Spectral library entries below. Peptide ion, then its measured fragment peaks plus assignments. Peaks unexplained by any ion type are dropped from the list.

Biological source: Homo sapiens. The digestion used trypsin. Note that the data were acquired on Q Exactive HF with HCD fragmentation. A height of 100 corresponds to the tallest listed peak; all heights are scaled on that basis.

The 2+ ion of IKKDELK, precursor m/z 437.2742
[129.103,100.00] (y1-18); [86.097,45.87] (imm L/I); [84.081,39.43] (imm K-17); [632.363,25.78] (y5); [147.113,14.75] (y1); [380.732,13.68] (y6^2+);
[130.087,8.81] (y1-17); [760.454,8.24] (y6); [260.198,7.54] (y2); [614.349,6.43] (b5); [504.269,5.59] (y4); [102.056,4.24] (imm E);
[372.224,4.08] (internal-KKD); [101.108,4.06] (imm K); [242.187,3.56] (b2); [428.267,3.20] (p-18^2+); [84.045,2.98] (imm E-18)
Match confidence: 98%

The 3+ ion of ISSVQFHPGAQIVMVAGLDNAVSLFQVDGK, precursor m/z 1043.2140
[893.472,100.00] (y8); [1462.756,73.28] (y14); [992.542,60.52] (y9); [1292.651,57.92] (y12); [693.359,53.14] (y6); [1364.736,44.13] (b13);
[1533.797,41.56] (y15); [1152.582,38.56] (b11); [1495.773,37.99] (b14); [319.161,37.83] (y3); [1177.624,37.59] (y11); [633.335,33.69] (b12^2+);
[1594.847,31.58] (b15); [682.868,29.07] (b13^2+); [1265.666,28.02] (b12); [576.793,27.83] (b11^2+); [546.290,26.45] (y5); [806.440,25.93] (y7);
[418.229,24.22] (y4); [1063.580,23.19] (y10); [1665.879,21.54] (b16); [1068.551,21.35] (b21^2+); [799.411,20.88] (b7); [1405.730,16.97] (y13);
[1445.736,16.33] (y14-17); [748.388,14.59] (b14^2+); [529.263,13.28] (y5-17); [1632.869,13.13] (y16); [673.858,11.15] (b13-18^2+); [624.327,10.93] (b12-18^2+);
[276.134,10.43] (internal-QF)
Match confidence: 99%

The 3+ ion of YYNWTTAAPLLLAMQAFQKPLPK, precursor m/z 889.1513
[299.139,100.00] (a2); [1695.015,60.69] (y15); [1258.703,60.45] (y11); [1371.790,51.03] (y12); [848.008,48.07] (y15^2+); [441.178,46.78] (b3);
[1187.655,44.46] (y10); [244.166,39.23] (y2); [327.135,38.48] (b2); [273.136,30.27] (internal-NW-28); [454.307,29.08] (y4); [1020.100,28.52] (y19^2+);
[928.563,27.64] (y8); [857.531,23.62] (y7); [969.569,22.80] (y18^2+); [1056.624,21.04] (y9); [301.130,16.99] (internal-NW); [211.144,16.88] (internal-PL);
[324.228,16.55] (internal-PLL); [183.149,15.83] (internal-PL-28); [1241.690,15.42] (y11-17); [1484.874,15.25] (y13); [582.397,15.04] (y5); [508.352,12.65] (internal-PLLLA);
[278.115,12.50] (internal-YN); [710.447,11.66] (y6); [919.050,11.59] (y17^2+)
Match confidence: 99%

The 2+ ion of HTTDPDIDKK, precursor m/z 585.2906
[129.102,100.00] (y1-18); [110.072,76.93] (imm H); [576.288,58.52] (p-18^2+); [84.081,58.40] (imm K-17); [576.781,39.70] (p-17^2+); [715.398,36.88] (y6);
[239.114,31.01] (b2); [147.113,30.15] (y1); [275.208,29.83] (y2); [203.103,25.99] (internal-TT); [455.188,23.95] (b4); [895.381,15.03] (b8);
[130.087,13.03] (y1-17); [931.479,12.94] (y8); [437.179,12.92] (b4-18); [1032.522,12.42] (y9); [877.366,12.33] (b8-18); [667.269,11.72] (b6)
Match confidence: 90%

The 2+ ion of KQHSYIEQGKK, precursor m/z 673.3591
[129.102,100.00] (y1-18); [1089.565,60.42] (y9); [952.510,43.76] (y8); [600.311,38.58] (b10^2+); [664.858,35.00] (p-17^2+); [545.286,32.70] (y9^2+);
[147.113,32.55] (y1); [664.357,27.92] (p-18^2+); [394.215,26.55] (b3); [110.072,25.80] (imm H); [275.207,23.26] (y2); [186.124,22.20] (internal-GK);
[239.151,18.32] (b2-18); [865.475,16.23] (y7); [257.161,15.91] (b2); [240.134,15.68] (b2-17); [609.311,14.01] (y10^2+); [886.436,11.70] (b7);
[460.290,11.59] (y4); [589.330,11.10] (y5); [130.086,10.57] (y1-17)
Match confidence: 90%